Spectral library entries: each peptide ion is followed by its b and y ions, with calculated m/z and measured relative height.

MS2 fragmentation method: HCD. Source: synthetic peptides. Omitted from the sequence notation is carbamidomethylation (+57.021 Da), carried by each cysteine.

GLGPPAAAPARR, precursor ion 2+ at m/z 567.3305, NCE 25
171.113 2 b2+
175.119 28 y1+
228.134 4 b3+
325.187 4 b4+
453.767 64 y9++
482.278 100 y10++
493.277 9 b6+
499.310 12 y4+
538.820 5 y11++
564.314 6 b7+
570.347 9 y5+
635.351 8 b8+
641.384 9 y6+
712.421 3 y7+
809.474 20 y8+
906.527 2 y9+
959.542 18 b11+

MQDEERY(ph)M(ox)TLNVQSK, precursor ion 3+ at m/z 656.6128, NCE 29
147.113 23 y1+
234.145 74 y2+
260.106 70 b2+
362.203 28 y3+
375.133 15 b3+
461.272 19 y4+
575.315 43 y5+
590.196 6 b8++
668.310 16 y10++
688.399 18 y6+
732.831 8 y11++
789.446 11 y7+
797.353 13 y12++
854.866 100 y13++

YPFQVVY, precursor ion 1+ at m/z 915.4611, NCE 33
182.081 3 y1+
261.123 39 b2+
281.150 7 y2+
408.192 35 b3+
536.250 100 b4+
635.319 59 b5+
734.387 15 b6+
752.398 3 y6+

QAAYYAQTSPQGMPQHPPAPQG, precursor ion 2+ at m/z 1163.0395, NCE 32
136.074 94 Y immonium
200.103 59 b2+
271.140 100 b3+
301.151 12 y3+
434.203 51 b4+
566.293 71 y6+
597.267 27 b5+
668.304 20 b6+
703.352 7 y7+
831.411 37 y8+
928.464 29 y9+
1081.495 7 b10+
1116.526 9 y11+
1244.584 41 y12+
1341.637 26 y13+
1428.669 14 y14+
1529.717 8 y15+
1657.775 43 y16+
1728.812 33 y17+
1891.876 13 y18+

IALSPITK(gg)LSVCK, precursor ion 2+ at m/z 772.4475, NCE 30
147.113 19 y1+
185.128 45 b2+
298.213 21 b3+
307.143 14 y2+
385.245 18 b4+
406.212 7 y3+
493.244 18 y4+
580.329 76 y9++
606.328 13 y5+
623.845 34 y10++
680.387 6 y11++
715.905 8 y12++
848.466 13 y6+
949.514 22 y7+
1062.598 10 y8+
1159.650 100 y9+
1246.682 31 y10+

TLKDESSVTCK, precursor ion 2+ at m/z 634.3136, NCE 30
147.113 5 y1+
215.139 10 b2+
307.143 14 y2+
343.234 2 b3+
408.191 15 y3+
458.261 7 b4+
507.260 3 y4+
527.248 100 y9++
583.790 13 y10++
587.304 3 b5+
594.292 6 y5+
674.336 2 b6+
681.324 12 y6+
761.368 1 b7+
810.366 16 y7+
860.436 2 b8+
925.393 56 y8+
961.484 3 b9+
1053.488 37 y9+
1121.514 1 b10+

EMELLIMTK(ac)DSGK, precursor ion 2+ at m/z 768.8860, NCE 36
147.113 10 y1+
204.134 12 y2+
261.090 61 b2+
291.166 49 y3+
390.133 61 b3+
406.193 48 y4+
503.217 23 b4+
576.299 47 y5+
616.301 9 b5+
677.346 73 y6+
808.387 100 y7+
921.471 89 y8+
1034.555 44 y9+
1147.639 16 y10+
1276.682 7 y11+

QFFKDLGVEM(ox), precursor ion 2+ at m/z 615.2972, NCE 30
166.053 100 y1+
276.134 24 b2+
295.096 47 y2+
394.164 3 y3+
423.203 4 b3+
451.186 9 y4+
551.298 7 b4+
666.325 9 b5+
779.409 19 b6+
807.392 23 y7+
836.430 18 b7+
935.499 30 b8+
954.460 17 y8+
1064.541 13 b9+

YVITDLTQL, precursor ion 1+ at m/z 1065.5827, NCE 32
260.160 16 y2+
263.139 100 b2+
361.208 13 y3+
376.223 35 b3+
474.292 2 y4+
477.271 18 b4+
592.298 60 b5+
690.367 1 y6+
705.382 12 b6+
806.429 8 b7+
934.488 2 b8+

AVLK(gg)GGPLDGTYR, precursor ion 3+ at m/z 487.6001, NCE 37
171.113 29 b2+
175.119 19 y1+
284.197 2 b3+
338.182 10 y2+
411.211 5 y7++
439.230 8 y3+
496.251 100 y4+
526.335 2 b4+
589.302 6 y10++
611.278 72 y5+
640.378 4 b6+
645.844 1 y11++
724.362 18 y6+
821.415 18 y7+
878.437 21 y8+
935.458 87 y9+
1177.596 3 y10+